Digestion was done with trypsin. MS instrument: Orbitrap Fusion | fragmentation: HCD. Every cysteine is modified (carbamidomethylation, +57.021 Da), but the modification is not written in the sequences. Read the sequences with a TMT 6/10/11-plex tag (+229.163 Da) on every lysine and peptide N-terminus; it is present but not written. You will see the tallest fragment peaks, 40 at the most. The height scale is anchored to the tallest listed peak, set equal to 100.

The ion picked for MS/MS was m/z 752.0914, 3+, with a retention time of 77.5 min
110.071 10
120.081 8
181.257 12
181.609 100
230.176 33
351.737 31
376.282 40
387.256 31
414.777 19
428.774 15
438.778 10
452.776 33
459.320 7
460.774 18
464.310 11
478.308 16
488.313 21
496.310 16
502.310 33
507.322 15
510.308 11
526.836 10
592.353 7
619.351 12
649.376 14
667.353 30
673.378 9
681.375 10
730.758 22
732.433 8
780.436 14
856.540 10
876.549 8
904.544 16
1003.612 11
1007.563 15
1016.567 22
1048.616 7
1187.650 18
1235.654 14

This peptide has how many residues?
14 amino acid residues.

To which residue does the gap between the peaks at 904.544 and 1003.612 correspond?
Gap of 99.068 observed, consistent with residue mass 99.068 for valine (V).

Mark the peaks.
y1 +K at 376.282; y2 +M at 507.322; y3 +C at 667.353; y4 +L at 780.436; y7 +GGL at 1007.563; b2++ +KD at 351.737; b3++ +A at 387.256; b4 +M at 904.544; b4++ at 452.776; b5 +V at 1003.612; b5++ at 502.310; b9++ at 681.375; a4 at 876.549; prec-CH4SO+++ at 730.758

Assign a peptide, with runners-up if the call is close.
#1 KDAMVPM[Oxidation]GGLLCMK [near certain]

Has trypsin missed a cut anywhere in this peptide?
After K1; 1 in total.

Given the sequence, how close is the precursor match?
Taking 752.0848 as the calculated m/z, the error equals +8.8 ppm.

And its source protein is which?
Tryptophanase (tnaA, Q8XB34), residues 270 to 283.